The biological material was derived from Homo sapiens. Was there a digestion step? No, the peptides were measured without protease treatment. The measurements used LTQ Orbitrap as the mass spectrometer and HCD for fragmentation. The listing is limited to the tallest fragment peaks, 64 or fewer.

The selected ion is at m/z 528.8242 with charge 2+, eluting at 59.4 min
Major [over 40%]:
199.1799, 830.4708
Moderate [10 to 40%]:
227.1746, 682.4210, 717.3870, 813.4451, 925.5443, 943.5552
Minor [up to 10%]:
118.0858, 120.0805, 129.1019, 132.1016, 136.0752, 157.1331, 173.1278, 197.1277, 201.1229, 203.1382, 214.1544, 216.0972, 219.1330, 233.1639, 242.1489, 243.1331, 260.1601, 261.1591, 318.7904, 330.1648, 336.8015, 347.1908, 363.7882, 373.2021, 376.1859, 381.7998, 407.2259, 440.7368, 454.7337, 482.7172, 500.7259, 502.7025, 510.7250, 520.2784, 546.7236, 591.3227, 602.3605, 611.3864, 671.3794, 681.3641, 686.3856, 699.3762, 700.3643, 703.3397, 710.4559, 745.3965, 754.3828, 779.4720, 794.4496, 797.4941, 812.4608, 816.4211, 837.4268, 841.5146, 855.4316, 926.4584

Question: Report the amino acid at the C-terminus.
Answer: The residue is leucine or isoleucine (L/I).

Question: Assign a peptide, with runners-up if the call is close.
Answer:
1. LLLDRVSQI (99%)

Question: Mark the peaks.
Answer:
132.1016	y1
199.1799	a2
216.0972	int. SQ
227.1746	b2
242.1489	y2-H2O
243.1331	y2-NH3
260.1601	y2
330.1648	y3-NH3
347.1908	y3
407.2259	y7-NH3++
602.3605	y5
611.3864	b5
699.3762	y6-H2O
700.3643	y6-NH3
710.4559	b6
717.3870	y6
779.4720	b7-H2O
812.4608	y7-H2O
813.4451	y7-NH3
830.4708	y7
925.5443	b8
943.5552	y8

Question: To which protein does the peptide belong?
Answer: UDP-glucuronosyltransferase 3A1 (UGT3A1, Q6NUS8), residues 37 to 45.

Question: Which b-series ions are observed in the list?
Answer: b2, b5, b6 and b8.

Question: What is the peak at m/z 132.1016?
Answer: The peak at m/z 132.1016 is y1: the last residue (I), charge 1+.